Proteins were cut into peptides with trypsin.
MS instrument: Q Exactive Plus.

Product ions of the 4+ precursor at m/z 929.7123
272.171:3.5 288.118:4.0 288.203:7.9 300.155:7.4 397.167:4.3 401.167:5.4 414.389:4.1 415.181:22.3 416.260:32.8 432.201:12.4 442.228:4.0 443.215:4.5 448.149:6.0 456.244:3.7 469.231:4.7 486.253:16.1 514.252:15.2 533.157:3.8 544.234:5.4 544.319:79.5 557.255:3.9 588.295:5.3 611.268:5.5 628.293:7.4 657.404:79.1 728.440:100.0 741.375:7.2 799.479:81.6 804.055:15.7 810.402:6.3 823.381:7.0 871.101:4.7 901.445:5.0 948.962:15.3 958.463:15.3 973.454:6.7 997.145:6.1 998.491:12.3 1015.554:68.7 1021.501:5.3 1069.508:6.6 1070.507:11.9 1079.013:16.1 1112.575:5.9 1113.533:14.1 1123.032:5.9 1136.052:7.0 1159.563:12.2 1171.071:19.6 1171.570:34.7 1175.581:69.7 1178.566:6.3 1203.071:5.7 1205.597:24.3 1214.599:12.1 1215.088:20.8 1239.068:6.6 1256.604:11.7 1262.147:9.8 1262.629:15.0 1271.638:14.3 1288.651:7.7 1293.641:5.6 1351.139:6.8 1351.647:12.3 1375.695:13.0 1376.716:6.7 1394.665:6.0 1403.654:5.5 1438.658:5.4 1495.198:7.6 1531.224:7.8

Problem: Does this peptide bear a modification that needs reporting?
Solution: Yes - carbamidomethylation on C26.

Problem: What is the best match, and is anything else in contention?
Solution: LADDVNLEQIAAETHGHVGADLASLC[+57.0215]SEAALQQIR
Assignment confidence: near certain
Alternative assignments: none close

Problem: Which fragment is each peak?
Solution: 288.20 y2 +IR; 416.26 y3 +Q; 544.32 y4 +Q; 657.40 y5 +L; 728.44 y6 +A; 799.48 y7 +A; 1015.55 y9 +SE; 1175.58 y10 +C[+57.0215]; 588.30 y10(2+); 1375.70 y12 +SL; 901.45 y34(4+); 300.16 b3 +LAD; 415.18 b4 +D; 514.25 b5 +V; 628.29 b6 +N; 741.38 b7 +L; 1021.50 b20(2+); 1079.01 b21(2+) +D; 1171.07 b23(2+) +LA; 1214.60 b24(2+) +S; 1351.14 b26(2+) +LC[+57.0215]; 1394.67 b27(2+) +S; 1271.64 y11-17; 397.17 b4-18; 611.27 b6-17; 948.96 b18-17(2+); 1070.51 b21-17(2+); 1262.63 b25-17(2+); 486.25 a5; 288.12 int(SEA); 401.17 int(ADDV); 442.23 int(DVNL); 448.15 int(C[+57.0215]SEA); 456.24 int(VNLE); 1171.57 b23(2+) M+1; 1351.65 b26(2+) M+1